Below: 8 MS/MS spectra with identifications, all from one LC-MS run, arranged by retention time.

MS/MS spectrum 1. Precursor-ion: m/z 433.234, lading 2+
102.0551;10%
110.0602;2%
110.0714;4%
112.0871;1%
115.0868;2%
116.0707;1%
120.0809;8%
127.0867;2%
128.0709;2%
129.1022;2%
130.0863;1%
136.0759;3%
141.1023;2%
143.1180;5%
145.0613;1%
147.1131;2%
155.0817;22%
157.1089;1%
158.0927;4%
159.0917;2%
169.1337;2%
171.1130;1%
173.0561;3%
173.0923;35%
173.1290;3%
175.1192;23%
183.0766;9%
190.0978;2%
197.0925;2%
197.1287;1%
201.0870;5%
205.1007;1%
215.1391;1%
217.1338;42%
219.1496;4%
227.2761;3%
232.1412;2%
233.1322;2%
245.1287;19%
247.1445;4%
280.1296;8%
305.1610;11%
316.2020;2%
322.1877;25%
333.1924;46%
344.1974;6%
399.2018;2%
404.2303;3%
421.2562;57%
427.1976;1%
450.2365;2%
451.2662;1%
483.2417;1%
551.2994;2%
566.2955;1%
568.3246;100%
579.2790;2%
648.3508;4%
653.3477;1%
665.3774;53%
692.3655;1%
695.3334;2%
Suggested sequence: EAPFVFR
Posterior probability: 99%
Lower-ranked matches: none in contention
Ion assignments: {"568.32": "y(4)", "421.26": "y(3)", "665.38": "y(5)", "333.19": "y(5)^2", "217.13": "int. PF-CO", "173.09": "a(2)", "322.19": "y(2)", "175.12": "y(1)", "245.13": "int. PF", "305.16": "y(2)-NH3", "102.06": "a(1)", "183.08": "b(2)-H2O", "120.08": "Imm-F", "280.13": "b(3)-H2O", "344.20": "int. PFV", "201.09": "b(2)", "219.15": "int. FV-CO", "247.14": "int. FV", "648.35": "y(5)-NH3", "158.09": "y(1)-NH3", "404.23": "y(3)-NH3", "551.30": "y(4)-NH3", "427.20": "b(4)-H2O", "112.09": "Imm-R-NH3", "157.11": "y(1)-H2O"}

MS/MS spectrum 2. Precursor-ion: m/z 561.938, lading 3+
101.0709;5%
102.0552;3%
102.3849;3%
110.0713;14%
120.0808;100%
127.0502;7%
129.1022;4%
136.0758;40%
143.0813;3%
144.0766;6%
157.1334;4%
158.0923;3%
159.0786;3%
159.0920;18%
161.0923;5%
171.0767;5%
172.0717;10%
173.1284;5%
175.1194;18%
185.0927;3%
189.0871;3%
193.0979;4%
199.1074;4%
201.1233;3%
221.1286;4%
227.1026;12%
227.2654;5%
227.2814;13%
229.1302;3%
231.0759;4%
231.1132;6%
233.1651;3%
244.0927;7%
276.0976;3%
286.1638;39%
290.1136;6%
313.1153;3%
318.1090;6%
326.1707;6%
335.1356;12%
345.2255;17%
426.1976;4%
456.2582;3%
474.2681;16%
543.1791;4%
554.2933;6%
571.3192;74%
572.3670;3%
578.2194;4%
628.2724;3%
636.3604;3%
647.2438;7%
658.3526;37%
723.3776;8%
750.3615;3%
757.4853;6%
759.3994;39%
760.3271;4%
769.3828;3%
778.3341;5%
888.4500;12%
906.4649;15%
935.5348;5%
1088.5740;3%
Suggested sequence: NGYQDSLFTSPEVAR
Posterior probability: 99%
Lower-ranked matches: none in contention
Ion assignments: {"120.08": "Imm-F", "571.32": "y(5)", "136.08": "Imm-Y", "759.40": "y(7)", "286.16": "y(5)^2", "658.35": "y(6)", "175.12": "y(1)", "345.23": "y(3)", "474.27": "y(4)", "906.46": "y(8)", "888.45": "y(8)-H2O", "227.10": "int. PE", "335.14": "b(3)", "172.07": "b(2)", "244.09": "int. QD", "647.24": "b(6)-H2O", "326.17": "int. PEV", "144.08": "a(2)", "554.29": "y(5)-NH3", "318.11": "b(3)-NH3", "173.13": "int. SL-CO", "171.08": "int. TS-H2O", "101.07": "Imm-Q", "778.33": "b(7)", "161.09": "int. TS-CO", "578.22": "b(5)", "199.11": "int. PE-CO", "760.33": "b(7)-H2O", "201.12": "int. SL", "102.06": "Imm-E", "229.13": "y(2)-NH3", "1088.57": "y(10)-H2O", "189.09": "int. TS", "456.26": "y(4)-H2O", "185.09": "int. SP", "158.09": "y(1)-NH3"}

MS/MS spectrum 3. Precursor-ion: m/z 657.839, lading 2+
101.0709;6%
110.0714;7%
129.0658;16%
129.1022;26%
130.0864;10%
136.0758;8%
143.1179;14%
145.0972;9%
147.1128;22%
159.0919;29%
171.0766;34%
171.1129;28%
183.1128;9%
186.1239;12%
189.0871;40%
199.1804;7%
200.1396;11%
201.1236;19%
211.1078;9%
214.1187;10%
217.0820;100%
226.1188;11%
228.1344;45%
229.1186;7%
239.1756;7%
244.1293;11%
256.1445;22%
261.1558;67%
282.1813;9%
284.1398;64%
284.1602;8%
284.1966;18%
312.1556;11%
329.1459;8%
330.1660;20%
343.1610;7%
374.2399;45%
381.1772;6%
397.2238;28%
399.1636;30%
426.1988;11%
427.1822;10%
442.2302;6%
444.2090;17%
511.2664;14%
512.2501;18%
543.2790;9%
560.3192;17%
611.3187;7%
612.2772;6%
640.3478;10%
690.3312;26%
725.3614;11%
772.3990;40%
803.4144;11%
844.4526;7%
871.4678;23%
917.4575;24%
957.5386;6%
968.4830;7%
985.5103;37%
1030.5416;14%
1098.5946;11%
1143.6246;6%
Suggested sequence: TDLNVDPWINK
Posterior probability: 99%
Lower-ranked matches: none in contention
Ion assignments: {"217.08": "b(2)", "261.16": "y(2)", "284.14": "int. PW", "228.13": "int. LN", "374.24": "y(3)", "772.40": "y(6)", "189.09": "a(2)", "985.51": "y(8)", "399.16": "int. DPW", "159.09": "Imm-W", "397.22": "int. PWI", "129.10": "y(1)-H2O", "871.47": "y(7)", "256.14": "int. PW-CO", "147.11": "y(1)", "330.17": "b(3)", "201.12": "int. DL-CO", "512.25": "int. DPWI", "444.21": "b(4)", "560.32": "y(4)", "511.27": "int. PWIN", "186.12": "int. NV-CO", "1098.59": "y(9)", "426.20": "b(4)-H2O", "200.14": "int. LN-CO", "312.16": "b(3)-H2O", "244.13": "y(2)-NH3", "214.12": "int. NV", "130.09": "y(1)-NH3", "427.18": "b(4)-NH3", "640.35": "y(5)-NH3", "543.28": "b(5)", "329.15": "int. NVD", "968.48": "y(8)-NH3", "229.12": "int. DL", "343.16": "int. DLN", "442.23": "int. DLNV"}

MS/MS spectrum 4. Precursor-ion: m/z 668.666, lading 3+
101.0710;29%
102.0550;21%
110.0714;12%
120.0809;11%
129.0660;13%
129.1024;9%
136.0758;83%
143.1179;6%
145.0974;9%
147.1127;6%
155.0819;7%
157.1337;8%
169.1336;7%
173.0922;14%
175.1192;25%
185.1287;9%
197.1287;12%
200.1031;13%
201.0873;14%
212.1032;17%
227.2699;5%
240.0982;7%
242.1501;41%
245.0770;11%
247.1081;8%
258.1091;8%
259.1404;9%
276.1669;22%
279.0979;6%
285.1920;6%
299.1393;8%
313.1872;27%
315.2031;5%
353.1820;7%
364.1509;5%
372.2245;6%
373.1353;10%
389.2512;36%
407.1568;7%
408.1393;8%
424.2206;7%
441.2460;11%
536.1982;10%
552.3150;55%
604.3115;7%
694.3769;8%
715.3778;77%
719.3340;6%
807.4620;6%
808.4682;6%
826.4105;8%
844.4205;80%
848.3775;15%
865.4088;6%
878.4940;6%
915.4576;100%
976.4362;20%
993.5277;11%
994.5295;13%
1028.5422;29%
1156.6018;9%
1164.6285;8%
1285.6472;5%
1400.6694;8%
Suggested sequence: GALAQYDEQLAEYYLTR
Posterior probability: 99%
Lower-ranked matches: none in contention
Ion assignments: {"915.46": "y(7)", "136.08": "Imm-Y", "844.42": "y(6)", "715.38": "y(5)", "552.32": "y(4)", "242.15": "b(3)", "389.25": "y(3)", "101.07": "a(2)", "1028.54": "y(8)", "313.19": "b(4)", "175.12": "y(1)", "276.17": "y(2)", "102.06": "Imm-E", "976.44": "b(9)", "848.38": "b(8)", "201.09": "int. AE", "200.10": "int. AQ", "129.07": "b(2)", "441.25": "b(5)", "245.08": "int. DE", "373.14": "int. DEQ", "536.20": "int. QYDE", "185.13": "int. AL", "1156.60": "y(9)", "259.14": "y(2)-NH3", "157.13": "int. AL-CO", "1400.67": "y(11)", "408.14": "int. YDE", "826.41": "y(6)-H2O", "258.11": "int. EQ", "407.16": "int. QYD", "240.10": "int. EQ-H2O", "424.22": "b(5)-NH3", "604.31": "b(6)", "372.22": "y(3)-NH3", "279.10": "int. YD", "285.19": "a(4)", "719.33": "b(7)", "1285.65": "y(10)", "364.15": "int. AEY"}
Another precursor seems to contribute: ATGLDALFDATIK (2+), giving y(1) 147.11, b(2) 173.09, y(6) 694.38, y(7) 807.46, y(8) 878.49, y(9) 993.53

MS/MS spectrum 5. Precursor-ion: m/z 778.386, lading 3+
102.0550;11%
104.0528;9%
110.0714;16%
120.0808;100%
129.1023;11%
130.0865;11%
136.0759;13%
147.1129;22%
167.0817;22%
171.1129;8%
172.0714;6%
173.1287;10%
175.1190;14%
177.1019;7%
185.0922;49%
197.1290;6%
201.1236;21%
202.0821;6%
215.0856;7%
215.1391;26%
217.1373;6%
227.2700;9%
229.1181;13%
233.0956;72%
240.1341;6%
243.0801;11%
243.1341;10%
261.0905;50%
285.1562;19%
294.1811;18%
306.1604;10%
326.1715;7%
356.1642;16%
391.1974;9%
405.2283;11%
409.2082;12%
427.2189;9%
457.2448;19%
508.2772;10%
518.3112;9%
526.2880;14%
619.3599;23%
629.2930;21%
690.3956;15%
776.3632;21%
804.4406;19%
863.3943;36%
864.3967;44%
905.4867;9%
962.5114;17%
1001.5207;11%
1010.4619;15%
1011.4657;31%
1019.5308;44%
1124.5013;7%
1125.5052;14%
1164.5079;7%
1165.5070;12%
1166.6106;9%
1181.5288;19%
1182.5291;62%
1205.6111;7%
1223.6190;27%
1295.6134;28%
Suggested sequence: ELTTVMSNSFGFGGTNATLVMR
Posterior probability: 99%
Lower-ranked matches: none in contention
Ion assignments: {"120.08": "Imm-F", "1019.53": "y(10)", "1223.62": "y(12)", "215.14": "a(2)", "619.36": "y(5)", "804.44": "y(7)", "962.51": "y(9)", "690.40": "y(6)", "526.29": "b(5)-H2O", "175.12": "y(1)", "1001.52": "y(10)-H2O", "405.23": "y(3)", "102.06": "a(1)", "243.13": "b(2)", "306.16": "y(2)", "427.22": "b(4)-H2O", "104.05": "Imm-M", "518.31": "y(4)", "905.49": "y(8)", "1205.61": "y(12)-H2O", "326.17": "b(3)-H2O"}

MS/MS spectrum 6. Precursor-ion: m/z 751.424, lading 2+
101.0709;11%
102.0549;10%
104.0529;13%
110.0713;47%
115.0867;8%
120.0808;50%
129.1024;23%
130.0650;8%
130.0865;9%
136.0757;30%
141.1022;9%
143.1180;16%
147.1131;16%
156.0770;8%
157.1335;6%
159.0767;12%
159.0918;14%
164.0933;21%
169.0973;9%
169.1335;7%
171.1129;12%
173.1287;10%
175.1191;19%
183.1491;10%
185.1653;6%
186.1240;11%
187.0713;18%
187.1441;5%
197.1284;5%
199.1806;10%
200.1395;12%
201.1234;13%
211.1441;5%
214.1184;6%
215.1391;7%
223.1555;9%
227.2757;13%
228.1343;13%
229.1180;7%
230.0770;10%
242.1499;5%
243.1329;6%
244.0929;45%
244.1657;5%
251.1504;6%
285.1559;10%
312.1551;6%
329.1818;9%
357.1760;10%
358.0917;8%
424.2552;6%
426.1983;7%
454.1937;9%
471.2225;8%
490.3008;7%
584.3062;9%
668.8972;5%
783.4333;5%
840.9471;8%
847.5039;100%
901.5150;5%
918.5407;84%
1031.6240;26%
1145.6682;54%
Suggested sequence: DAGLNIAPFITLTR
Posterior probability: 99%
Lower-ranked matches: none in contention
Ion assignments: {"847.50": "y(7)", "918.54": "y(8)", "1145.67": "y(10)", "120.08": "Imm-F", "244.09": "b(3)", "1031.62": "y(9)", "175.12": "y(1)", "187.07": "b(2)", "143.12": "int. GL-CO", "228.13": "int. LN", "159.08": "a(2)", "171.11": "int. GL", "200.14": "int. LN-CO", "357.18": "b(4)", "285.16": "int. GLN", "141.10": "int. AP-CO", "454.19": "b(5)-NH3", "169.10": "int. AP", "584.31": "b(6)", "329.18": "a(4)", "471.22": "b(5)", "215.14": "int. IT", "490.30": "y(4)", "424.26": "y(7)^2", "197.13": "int. IT-H2O", "187.14": "int. IT-CO", "242.15": "int. AGL", "901.52": "y(8)-NH3"}

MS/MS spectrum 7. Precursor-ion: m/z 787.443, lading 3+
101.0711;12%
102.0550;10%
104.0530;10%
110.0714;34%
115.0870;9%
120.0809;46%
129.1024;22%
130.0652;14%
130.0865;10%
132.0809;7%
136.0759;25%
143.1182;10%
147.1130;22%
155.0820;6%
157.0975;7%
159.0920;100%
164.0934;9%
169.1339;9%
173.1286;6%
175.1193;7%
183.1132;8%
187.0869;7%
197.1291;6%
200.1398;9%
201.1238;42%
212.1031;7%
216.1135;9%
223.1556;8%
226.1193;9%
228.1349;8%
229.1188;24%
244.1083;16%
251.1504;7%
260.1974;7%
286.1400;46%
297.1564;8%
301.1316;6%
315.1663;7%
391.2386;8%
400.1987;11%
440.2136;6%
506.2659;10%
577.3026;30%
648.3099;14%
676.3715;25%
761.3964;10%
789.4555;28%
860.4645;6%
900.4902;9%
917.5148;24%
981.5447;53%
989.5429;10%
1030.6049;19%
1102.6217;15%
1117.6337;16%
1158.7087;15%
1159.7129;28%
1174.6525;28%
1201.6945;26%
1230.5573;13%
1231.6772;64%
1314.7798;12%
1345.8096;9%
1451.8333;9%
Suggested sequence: DIGLPGVADAHIVLTNLTSQIGR
Posterior probability: 90%
Lower-ranked matches: none in contention
Ion assignments: {"981.54": "y(19)^2", "286.14": "b(3)", "201.12": "a(2)", "110.07": "Imm-H", "1201.69": "y(11)", "229.12": "b(2)", "1102.62": "y(10)", "101.07": "Imm-Q", "1314.78": "y(12)", "989.54": "y(9)", "1451.83": "y(13)", "228.13": "int. GVA", "175.12": "y(1)", "440.21": "int. PGVAD"}
Another precursor seems to contribute: VGWGGSLQLVADMIK (2+), giving y(1) 147.11, b(2) 157.10, y(2) 260.20, y(3) 391.24, b(4) 400.20, y(4) 506.27, y(5) 577.30, y(6) 676.37, y(7) 789.46, y(8) 917.51, y(9) 1030.60, y(10) 1117.63, y(11) 1174.65, y(12) 1231.68

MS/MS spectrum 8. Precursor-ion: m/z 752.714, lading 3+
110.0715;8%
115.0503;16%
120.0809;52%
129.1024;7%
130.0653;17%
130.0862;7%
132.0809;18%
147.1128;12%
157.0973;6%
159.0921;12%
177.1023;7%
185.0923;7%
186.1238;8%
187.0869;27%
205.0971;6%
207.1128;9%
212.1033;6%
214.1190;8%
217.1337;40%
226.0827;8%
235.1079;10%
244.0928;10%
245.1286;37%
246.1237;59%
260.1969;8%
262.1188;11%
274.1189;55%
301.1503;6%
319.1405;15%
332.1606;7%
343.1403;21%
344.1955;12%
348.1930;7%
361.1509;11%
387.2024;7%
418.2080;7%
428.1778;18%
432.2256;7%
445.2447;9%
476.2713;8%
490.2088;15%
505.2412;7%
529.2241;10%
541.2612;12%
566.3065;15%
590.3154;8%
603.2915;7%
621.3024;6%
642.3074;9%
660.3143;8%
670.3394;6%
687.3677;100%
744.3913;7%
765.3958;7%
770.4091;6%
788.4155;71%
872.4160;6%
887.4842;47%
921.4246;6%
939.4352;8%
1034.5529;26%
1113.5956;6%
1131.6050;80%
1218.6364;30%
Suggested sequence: SWSFLGFNVSPFVTPNSEIK
Posterior probability: 90%
Lower-ranked matches: none in contention
Ion assignments: {"687.37": "y(6)", "1131.61": "y(10)", "788.42": "y(7)", "246.12": "a(2)", "274.12": "b(2)", "120.08": "Imm-F", "887.48": "y(8)", "217.13": "int. PF-CO", "245.13": "int. PF", "1218.64": "y(11)", "1034.55": "y(9)", "343.14": "b(3)-H2O", "428.18": "int. PNSE", "319.14": "int. GFN", "490.21": "b(4)-H2O", "566.31": "y(10)^2", "344.20": "int. PFV", "159.09": "Imm-W", "147.11": "y(1)", "541.26": "int. PNSEI", "361.15": "b(3)", "262.12": "int. FN", "235.11": "int. SF", "207.11": "int. SF-CO", "445.24": "int. PFVT", "660.31": "b(6)-H2O", "214.12": "int. NV", "260.20": "y(2)", "939.44": "b(8)", "186.12": "int. NV-CO", "476.27": "y(4)", "590.32": "y(5)", "129.10": "y(1)-H2O", "332.16": "int. SPF", "185.09": "int. SP", "418.21": "int. GFNV", "130.09": "y(1)-NH3", "177.10": "int. GF-CO", "603.29": "b(5)-H2O", "432.23": "int. LGFN", "348.19": "int. SFL", "157.10": "int. SP-CO", "621.30": "b(5)", "212.10": "int. PN", "1113.60": "y(10)-H2O", "670.34": "y(6)-NH3", "205.10": "int. GF", "301.15": "int. NVS", "770.41": "y(7)-H2O", "921.42": "b(8)-H2O"}

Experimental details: Proteins were subjected to digestion with trypsin. Which fragmentation method? HCD.